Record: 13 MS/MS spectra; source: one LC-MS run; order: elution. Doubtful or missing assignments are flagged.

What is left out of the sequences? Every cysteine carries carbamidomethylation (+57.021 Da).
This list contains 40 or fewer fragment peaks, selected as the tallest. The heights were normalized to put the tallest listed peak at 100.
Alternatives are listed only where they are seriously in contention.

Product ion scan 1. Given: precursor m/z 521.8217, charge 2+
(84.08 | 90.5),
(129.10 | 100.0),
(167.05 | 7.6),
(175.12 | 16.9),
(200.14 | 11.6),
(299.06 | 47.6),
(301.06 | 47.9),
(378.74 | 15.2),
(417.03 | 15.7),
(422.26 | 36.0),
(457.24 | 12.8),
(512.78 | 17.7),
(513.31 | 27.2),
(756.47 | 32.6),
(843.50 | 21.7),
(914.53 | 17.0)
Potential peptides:
- KASPSKGVIR	0.90
Monoisotopic mass: 1041.6295 Da
Matched peaks: 84.08 = Imm-K-NH3, 175.12 = y1, 200.14 = b2, 378.74 = y7++, 422.26 = y8++, 513.31 = prec-NH3++, 756.47 = y7, 843.50 = y8, 914.53 = y9

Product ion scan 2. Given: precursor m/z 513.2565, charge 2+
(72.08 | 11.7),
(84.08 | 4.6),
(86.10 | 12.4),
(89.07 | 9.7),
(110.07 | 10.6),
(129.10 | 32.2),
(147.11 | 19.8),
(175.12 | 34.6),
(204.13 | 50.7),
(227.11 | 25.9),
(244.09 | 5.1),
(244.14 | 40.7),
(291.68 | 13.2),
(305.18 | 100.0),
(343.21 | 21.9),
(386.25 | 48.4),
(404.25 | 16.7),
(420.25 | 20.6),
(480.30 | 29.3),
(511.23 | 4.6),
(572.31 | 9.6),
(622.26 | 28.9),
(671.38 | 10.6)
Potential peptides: no confident match

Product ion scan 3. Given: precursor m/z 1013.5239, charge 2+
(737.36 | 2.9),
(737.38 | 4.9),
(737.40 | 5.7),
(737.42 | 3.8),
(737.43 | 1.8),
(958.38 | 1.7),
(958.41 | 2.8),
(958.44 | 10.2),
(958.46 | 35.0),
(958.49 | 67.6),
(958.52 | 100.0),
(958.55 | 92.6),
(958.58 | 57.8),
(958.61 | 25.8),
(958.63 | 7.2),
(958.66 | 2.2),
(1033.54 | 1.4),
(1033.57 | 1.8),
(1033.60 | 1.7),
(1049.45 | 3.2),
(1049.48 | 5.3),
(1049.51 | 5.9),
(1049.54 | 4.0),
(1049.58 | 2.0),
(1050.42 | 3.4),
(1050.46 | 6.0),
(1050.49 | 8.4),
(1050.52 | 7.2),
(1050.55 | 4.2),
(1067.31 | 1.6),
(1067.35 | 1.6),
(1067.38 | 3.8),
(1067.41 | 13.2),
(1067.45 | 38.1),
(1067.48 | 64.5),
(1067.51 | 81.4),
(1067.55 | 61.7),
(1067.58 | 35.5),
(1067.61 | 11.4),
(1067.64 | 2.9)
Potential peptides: not identified

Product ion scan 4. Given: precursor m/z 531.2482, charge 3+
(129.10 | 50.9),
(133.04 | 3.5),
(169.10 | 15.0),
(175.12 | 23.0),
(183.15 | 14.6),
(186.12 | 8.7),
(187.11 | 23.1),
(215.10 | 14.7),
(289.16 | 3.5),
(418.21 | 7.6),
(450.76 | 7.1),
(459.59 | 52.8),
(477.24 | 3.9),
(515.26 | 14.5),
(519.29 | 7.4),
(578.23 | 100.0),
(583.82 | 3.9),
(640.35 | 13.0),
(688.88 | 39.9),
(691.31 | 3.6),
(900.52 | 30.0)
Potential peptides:
- GKSPICGNSICQDR	0.90
Monoisotopic mass: 1590.7243 Da
Matched peaks: 133.04 = Imm-C(cam), 169.10 = b2-NH3, 175.12 = y1, 186.12 = b2, 418.21 = y3, 578.23 = y4, 691.31 = y5

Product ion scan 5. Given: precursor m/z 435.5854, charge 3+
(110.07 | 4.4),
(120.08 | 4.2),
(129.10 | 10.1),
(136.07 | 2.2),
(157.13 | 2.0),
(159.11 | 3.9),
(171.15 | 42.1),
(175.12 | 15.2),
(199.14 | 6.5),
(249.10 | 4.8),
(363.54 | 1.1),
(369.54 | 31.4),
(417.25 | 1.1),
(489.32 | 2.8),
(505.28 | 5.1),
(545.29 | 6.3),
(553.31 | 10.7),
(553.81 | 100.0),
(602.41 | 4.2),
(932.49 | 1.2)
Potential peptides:
- VVPLRADHLER	0.85
Monoisotopic mass: 1303.7361 Da
Matched peaks: 110.07 = Imm-H, 171.15 = a2, 175.12 = y1, 199.14 = b2, 369.54 = y9+++, 417.25 = y3, 505.28 = y8++, 545.29 = y9-NH3++, 553.31 = PLRAD internal, 553.81 = y9++

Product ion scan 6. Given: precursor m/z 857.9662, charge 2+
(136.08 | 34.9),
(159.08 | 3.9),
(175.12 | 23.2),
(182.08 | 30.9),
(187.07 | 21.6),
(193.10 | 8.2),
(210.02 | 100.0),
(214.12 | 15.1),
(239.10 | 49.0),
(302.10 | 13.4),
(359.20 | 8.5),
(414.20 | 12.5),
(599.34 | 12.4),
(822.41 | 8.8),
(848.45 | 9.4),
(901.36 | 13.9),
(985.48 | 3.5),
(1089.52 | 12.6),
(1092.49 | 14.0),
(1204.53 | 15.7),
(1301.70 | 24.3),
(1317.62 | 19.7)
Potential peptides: no reliable match

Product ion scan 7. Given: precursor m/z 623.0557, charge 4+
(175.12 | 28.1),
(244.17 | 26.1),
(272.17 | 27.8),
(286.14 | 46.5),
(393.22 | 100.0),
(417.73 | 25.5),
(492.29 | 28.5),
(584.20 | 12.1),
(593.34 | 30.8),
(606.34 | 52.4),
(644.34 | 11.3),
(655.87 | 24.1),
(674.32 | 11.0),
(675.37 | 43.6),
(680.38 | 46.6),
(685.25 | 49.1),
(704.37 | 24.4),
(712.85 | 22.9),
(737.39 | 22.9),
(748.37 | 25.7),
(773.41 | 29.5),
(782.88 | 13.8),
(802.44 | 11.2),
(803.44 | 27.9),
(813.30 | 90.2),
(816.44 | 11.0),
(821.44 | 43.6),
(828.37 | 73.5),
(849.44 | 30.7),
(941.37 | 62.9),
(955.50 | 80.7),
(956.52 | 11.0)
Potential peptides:
- DGLILHLSEHHGDACPGSTVFAR	0.90
Monoisotopic mass: 2488.1917 Da
Matched peaks: 175.12 = y1, 286.14 = b3, 393.22 = y3, 417.73 = y8++, 492.29 = y4, 593.34 = y5, 680.38 = y6, 712.85 = b13++, 737.39 = y7, 748.37 = b14++, 816.44 = y8-H2O, 828.37 = b15++

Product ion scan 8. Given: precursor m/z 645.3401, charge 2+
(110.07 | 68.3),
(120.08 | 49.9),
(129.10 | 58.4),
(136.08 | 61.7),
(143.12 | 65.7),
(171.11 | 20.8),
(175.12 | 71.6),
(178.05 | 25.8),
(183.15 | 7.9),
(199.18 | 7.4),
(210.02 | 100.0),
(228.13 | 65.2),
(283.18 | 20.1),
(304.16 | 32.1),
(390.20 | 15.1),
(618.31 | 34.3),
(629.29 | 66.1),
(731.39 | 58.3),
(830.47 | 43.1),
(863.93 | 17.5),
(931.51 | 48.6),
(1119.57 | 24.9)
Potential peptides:
- GLGMTVIVEADGK	0.98
Monoisotopic mass: 1288.6697 Da
Matched peaks: 129.10 = y1-H2O, 143.12 = a2, 171.11 = b2, 228.13 = b3, 390.20 = y4, 618.31 = y6, 731.39 = y7, 830.47 = y8, 931.51 = y9, 1119.57 = y11

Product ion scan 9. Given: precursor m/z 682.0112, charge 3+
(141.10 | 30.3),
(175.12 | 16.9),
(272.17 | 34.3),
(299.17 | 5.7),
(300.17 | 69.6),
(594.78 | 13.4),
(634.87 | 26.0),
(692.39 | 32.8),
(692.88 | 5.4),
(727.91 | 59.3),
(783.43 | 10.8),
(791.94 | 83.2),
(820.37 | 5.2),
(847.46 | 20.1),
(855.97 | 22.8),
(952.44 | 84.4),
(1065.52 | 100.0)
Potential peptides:
- SDMQQADALRGGLQGLVER	0.90
Monoisotopic mass: 2043.0167 Da
Matched peaks: 175.12 = y1, 299.17 = GLQ internal, 634.87 = y12++, 692.39 = y13++, 727.91 = y14++, 783.43 = y15-NH3++, 791.94 = y15++, 847.46 = y16-NH3++, 855.97 = y16++

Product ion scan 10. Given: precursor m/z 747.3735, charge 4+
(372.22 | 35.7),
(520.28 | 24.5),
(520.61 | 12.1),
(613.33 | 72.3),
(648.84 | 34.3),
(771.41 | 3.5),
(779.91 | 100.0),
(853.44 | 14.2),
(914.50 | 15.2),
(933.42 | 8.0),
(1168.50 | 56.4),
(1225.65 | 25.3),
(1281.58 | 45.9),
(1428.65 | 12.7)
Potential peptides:
- (pyro)-QIDEWRGNGELFPYDKGDGNVIKPQK	0.60
Matched peaks: 372.22 = y3, 520.28 = y14+++, 771.41 = y14-NH3++, 779.91 = y14++, 853.44 = y15++, 1168.50 = b10, 1281.58 = b11, 1428.65 = b12

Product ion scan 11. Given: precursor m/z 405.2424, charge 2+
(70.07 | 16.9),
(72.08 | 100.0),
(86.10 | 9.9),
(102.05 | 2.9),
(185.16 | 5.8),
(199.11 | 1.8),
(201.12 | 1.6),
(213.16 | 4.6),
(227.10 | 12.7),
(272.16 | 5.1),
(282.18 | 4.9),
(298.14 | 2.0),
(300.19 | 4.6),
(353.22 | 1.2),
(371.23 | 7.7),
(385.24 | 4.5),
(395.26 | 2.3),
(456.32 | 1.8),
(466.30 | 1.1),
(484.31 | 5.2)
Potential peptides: none found

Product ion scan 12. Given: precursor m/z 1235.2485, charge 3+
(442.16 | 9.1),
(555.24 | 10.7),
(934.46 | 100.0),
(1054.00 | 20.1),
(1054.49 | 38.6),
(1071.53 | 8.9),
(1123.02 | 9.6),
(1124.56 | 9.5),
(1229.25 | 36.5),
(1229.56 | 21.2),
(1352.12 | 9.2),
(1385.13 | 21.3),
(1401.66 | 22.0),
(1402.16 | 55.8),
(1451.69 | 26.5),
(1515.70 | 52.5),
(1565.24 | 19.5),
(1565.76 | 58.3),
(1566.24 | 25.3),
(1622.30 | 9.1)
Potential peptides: no reliable match

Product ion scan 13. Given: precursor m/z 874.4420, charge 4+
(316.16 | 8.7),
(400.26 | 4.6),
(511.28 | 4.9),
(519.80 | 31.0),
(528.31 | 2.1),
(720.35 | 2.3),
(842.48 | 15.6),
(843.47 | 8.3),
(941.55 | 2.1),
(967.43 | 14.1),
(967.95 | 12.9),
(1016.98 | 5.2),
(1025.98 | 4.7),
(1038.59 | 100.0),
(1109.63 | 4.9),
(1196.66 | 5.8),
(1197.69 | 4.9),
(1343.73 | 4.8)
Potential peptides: no confident match

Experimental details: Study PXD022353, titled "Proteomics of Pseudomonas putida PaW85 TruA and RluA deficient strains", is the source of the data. The specimen is from Pseudomonas putida KT2440. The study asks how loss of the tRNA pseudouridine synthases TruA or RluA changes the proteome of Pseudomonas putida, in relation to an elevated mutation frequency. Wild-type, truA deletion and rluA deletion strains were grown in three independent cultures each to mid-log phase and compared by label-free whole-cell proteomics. Experimental condition: strain: PaW85 (KT2440 isogenic); material: whole cells; genotype: truA deletion; medium: M9 glucose + casamino acids; time: mid-log phase. Digestion protease: trypsin. Recorded on LTQ Orbitrap XL.